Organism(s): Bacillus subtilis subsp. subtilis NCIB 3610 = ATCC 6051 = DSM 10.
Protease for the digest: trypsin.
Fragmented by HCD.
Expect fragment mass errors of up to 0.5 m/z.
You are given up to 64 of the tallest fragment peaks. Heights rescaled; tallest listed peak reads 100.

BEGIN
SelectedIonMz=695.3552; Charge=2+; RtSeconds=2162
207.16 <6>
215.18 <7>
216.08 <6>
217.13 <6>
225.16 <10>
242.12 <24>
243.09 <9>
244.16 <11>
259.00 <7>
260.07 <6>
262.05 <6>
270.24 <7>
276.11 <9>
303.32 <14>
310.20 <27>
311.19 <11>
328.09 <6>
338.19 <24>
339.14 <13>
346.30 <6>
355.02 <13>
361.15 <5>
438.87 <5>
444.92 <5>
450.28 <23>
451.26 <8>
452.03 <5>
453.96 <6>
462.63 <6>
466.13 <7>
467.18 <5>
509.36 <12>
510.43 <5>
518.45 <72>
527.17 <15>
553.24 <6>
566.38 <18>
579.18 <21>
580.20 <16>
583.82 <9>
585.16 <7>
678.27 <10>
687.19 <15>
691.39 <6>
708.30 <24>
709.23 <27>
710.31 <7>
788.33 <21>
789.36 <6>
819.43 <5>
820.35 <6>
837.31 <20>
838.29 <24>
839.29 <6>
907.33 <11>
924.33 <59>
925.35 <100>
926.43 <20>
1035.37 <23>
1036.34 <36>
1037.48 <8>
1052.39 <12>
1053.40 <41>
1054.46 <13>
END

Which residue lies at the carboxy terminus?
That is arginine (R).

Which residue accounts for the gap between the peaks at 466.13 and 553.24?
The match is serine (S): gap 87.11, residue mass 87.03.

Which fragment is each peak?
y2 at 303.32 | y3 at 450.28 | y4 at 579.18 | y5 at 708.30 | y6 at 837.31 | y7 at 924.33 | y7^2+ at 462.63 | y8 at 1052.39 | b2 at 225.16 | b3 at 338.19 | b4 at 466.13 | b5 at 553.24 | y5-NH3 at 691.39 | y6-H2O at 819.43 | y6-NH3 at 820.35 | y7-NH3 at 907.33 | y8-NH3 at 1035.37 | b2-H2O at 207.16 | a3 at 310.20 | y3 iso1 at 451.26

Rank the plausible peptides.
[Gln->pyro-Glu]-QLIQSEEEFKR (confidence 0.99)

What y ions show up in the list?
y2, y3, y4, y5, y6, y7 and y8.

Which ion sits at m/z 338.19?
The peak at m/z 338.19 is the ion b3, which here means the first 3 residues (QLI), charge 1+.

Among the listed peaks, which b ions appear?
b2, b3, b4 and b5.